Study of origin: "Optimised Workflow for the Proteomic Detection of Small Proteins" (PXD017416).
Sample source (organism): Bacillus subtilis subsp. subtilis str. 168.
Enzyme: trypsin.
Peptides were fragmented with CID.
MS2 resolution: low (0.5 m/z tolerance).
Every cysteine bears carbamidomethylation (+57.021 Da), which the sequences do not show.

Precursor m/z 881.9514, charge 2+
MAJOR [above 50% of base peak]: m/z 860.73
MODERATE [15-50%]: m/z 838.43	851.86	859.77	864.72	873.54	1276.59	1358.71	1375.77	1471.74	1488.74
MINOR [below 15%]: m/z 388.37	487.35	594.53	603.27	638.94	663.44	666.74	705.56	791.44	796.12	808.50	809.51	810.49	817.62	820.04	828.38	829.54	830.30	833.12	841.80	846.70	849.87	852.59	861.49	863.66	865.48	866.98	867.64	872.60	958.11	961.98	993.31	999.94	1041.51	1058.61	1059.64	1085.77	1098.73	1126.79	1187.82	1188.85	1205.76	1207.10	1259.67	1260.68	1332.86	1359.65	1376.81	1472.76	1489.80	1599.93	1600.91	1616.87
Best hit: unknown
Measured neutral mass: 1761.888 Da